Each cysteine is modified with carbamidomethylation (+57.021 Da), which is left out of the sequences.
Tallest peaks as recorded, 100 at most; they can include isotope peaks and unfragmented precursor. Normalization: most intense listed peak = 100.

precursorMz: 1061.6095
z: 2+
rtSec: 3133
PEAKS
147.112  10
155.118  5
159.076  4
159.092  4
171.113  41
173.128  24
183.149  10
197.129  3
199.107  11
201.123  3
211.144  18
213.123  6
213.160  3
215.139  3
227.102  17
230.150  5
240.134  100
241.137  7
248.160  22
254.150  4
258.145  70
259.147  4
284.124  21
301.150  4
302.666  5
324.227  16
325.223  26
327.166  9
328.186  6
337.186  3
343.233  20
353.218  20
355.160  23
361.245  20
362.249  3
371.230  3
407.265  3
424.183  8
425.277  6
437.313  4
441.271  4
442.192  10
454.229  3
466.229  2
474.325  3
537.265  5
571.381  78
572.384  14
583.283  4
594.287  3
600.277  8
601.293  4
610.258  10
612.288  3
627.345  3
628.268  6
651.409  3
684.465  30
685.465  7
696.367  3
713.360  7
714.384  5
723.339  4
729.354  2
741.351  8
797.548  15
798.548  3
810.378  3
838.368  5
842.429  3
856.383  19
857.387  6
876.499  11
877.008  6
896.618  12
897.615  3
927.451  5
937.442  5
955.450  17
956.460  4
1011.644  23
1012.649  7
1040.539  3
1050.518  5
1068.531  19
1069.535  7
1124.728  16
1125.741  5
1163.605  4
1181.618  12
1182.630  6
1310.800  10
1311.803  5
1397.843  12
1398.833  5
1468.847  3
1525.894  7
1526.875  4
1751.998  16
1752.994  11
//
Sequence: VASIPEGASWLDVILPIITK (confident)
Chemical formula: C100H164N22O28
Share of listed intensity explained: 74%
Bond coverage: 16 of 19
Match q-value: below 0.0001
Protein: Ubiquitin carboxyl-terminal hydrolase (EmuJ_000141500, A0A077RCZ1)
Protein positions: 185-204
Organism: Echinococcus multilocularis
Neutral mass: 2121.204 Da
Stretches of unproven order: V1-A2, P5-E6, G7-A8
Annotation:
240.134: b3-H2O+
571.381: y5+
258.145: b3+
171.113: b2+
684.465: y6+
173.128: internal SI-CO
355.160: internal PEGA
1011.644: y9+
248.160: y2+
284.124: internal PEG
353.218: b4-H2O+
343.233: y3-H2O+
361.245: y3+
211.144: internal IP
227.102: internal PE
1124.728: y10+
324.227: internal ILP
1751.998: y16+
797.548: y7+
572.384: y5+ isotope
1397.843: y12+
896.618: y8+
1752.994: y16+ isotope
876.499: y16++
199.107: internal PE-CO
183.149: internal IP-CO
147.112: y1+
442.192: internal PEGAS
1310.800: y11+
241.137: b3-H2O+ isotope
685.465: y6+ isotope
1012.649: y9+ isotope
1525.894: y14+
425.277: internal PIIT
328.186: internal LDV
628.268: internal PEGASW
1311.803: y11+ isotope
1125.741: y10+ isotope
230.150: a3+
441.271: internal LDVI
259.147: b3+ isotope
437.313: internal ILPI
159.076: internal AS
159.092: W immonium
798.548: y7+ isotope
897.615: y8+ isotope
201.123: internal SI
474.325: y4+
197.129: internal IT-H2O
215.139: internal IT
371.230: b4+
362.249: y3+ isotope
213.160: internal VI

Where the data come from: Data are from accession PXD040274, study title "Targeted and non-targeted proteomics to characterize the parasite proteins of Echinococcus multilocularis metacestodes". The material is from Echinococcus multilocularis. Sample conditions: material: metacestode vesicle tissue; method: nanoLC C18, Q Exactive, data-dependent label-free. Proteins were subjected to digestion with trypsin. How were the ions fragmented? By HCD.